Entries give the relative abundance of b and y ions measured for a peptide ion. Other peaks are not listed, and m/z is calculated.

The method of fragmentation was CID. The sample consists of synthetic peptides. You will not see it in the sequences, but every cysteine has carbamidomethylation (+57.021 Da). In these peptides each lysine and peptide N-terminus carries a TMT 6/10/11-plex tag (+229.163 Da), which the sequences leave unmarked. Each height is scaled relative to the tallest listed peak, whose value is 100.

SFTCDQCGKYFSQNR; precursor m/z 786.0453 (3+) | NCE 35
289.162,2 = y2; 317.202,3 = b1; 417.220,1 = y3; 464.271,5 = b2; 504.252,5 = y4; 565.318,5 = b3; 586.325,2 = y7^2+; 614.835,5 = y8^2+
651.321,5 = y5; 694.851,6 = y9^2+; 725.349,5 = b4; 758.880,100 = y10^2+; 771.876,9 = b9^2+; 814.384,6 = y6; 816.393,2 = y11^2+; 840.376,70 = b5
853.408,15 = b10^2+; 896.409,5 = y12^2+; 926.942,15 = b11^2+; 946.933,9 = y13^2+; 968.435,4 = b6; 970.458,6 = b12^2+; 1020.467,13 = y14^2+; 1034.487,6 = b13^2+
1091.509,20 = b14^2+; 1128.465,2 = b7; 1185.487,1 = b8; 1228.664,2 = y8; 1388.694,1 = y9

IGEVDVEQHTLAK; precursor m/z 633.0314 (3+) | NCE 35
343.254,4 = b1; 376.276,38 = y1; 400.276,25 = b2; 447.313,97 = y2; 463.785,12 = y6^2+; 528.306,3 = y7^2+; 529.318,12 = b3; 560.397,84 = y3
577.840,49 = y8^2+; 618.825,73 = b9^2+; 628.387,3 = b4; 661.445,90 = y4; 669.349,100 = b10^2+; 684.888,4 = y10^2+; 725.891,37 = b11^2+; 743.414,69 = b5
761.409,40 = b12^2+; 777.920,7 = y12^2+; 798.503,15 = y5; 842.482,18 = b6; 926.562,2 = y6; 971.525,40 = b7; 1099.583,36 = b8

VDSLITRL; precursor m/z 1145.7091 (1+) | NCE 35
389.251,1 = y3; 444.266,6 = b2; 502.335,1 = y4; 531.298,5 = b3; 615.419,2 = y5; 644.382,11 = b4; 702.451,100 = y6; 757.466,15 = b5
817.478,3 = y7; 858.513,6 = b6; 1014.615,20 = b7

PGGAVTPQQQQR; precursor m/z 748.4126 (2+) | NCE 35
303.178,2 = y2; 384.244,11 = b2; 431.236,4 = y3; 441.266,17 = b3; 512.303,43 = b4; 559.295,6 = y4; 611.371,56 = b5; 687.353,3 = y5
712.419,100 = b6; 784.406,66 = y6; 809.472,1 = b7; 885.454,46 = y7; 937.530,21 = b8; 984.522,29 = y8; 1055.559,13 = y9; 1065.589,17 = b9
1112.581,13 = y10; 1169.602,15 = y11; 1193.648,10 = b10; 1321.706,17 = b11

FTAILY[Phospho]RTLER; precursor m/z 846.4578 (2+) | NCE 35
304.162,7 = y2; 377.239,37 = b1; 417.246,9 = y3; 459.216,1 = y6^2+; 478.286,27 = b2; 515.758,2 = y7^2+; 518.293,22 = y4; 549.323,52 = b3
572.300,12 = y8^2+; 587.815,9 = b7^2+; 607.818,4 = y9^2+; 638.339,5 = b8^2+; 658.342,15 = y10^2+; 662.407,57 = b4; 674.394,10 = y5; 694.881,15 = b9^2+
759.402,74 = b10^2+; 775.492,100 = b5; 917.424,35 = y6; 1018.521,15 = b6; 1030.508,42 = y7; 1143.592,26 = y8; 1174.622,9 = b7; 1214.629,26 = y9
1275.670,3 = b8; 1315.677,35 = y10; 1388.754,11 = b9; 1517.797,62 = b10

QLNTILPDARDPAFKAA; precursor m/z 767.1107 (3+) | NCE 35
358.229,4 = b1; 471.313,3 = b2; 518.350,3 = y3; 552.822,3 = y8^2+; 585.356,3 = b3; 588.340,100 = y9^2+; 645.854,1 = y10^2+; 665.418,3 = y4
676.398,4 = b10^2+; 686.403,8 = b4; 694.380,2 = y11^2+; 733.912,36 = b11^2+; 736.456,7 = y5; 750.922,2 = y12^2+; 782.438,1 = b12^2+; 799.488,11 = b5
807.464,3 = y13^2+; 833.508,32 = y6; 857.988,3 = y14^2+; 891.491,2 = b14^2+; 912.572,17 = b6; 915.010,5 = y15^2+; 948.535,4 = y7; 971.552,9 = y16^2+
1124.651,45 = b8; 1175.673,1 = y9; 1387.753,1 = y11

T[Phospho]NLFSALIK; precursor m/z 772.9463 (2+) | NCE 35
376.276,60 = y1; 411.184,23 = b1; 489.360,36 = y2; 525.227,11 = b2; 602.444,32 = y3; 638.311,34 = b3; 673.481,29 = y4; 760.513,47 = y5
785.380,22 = b4; 872.412,3 = b5; 907.581,74 = y6; 943.449,6 = b6; 1020.665,28 = y7; 1056.533,26 = b7; 1134.708,100 = y8; 1169.617,36 = b8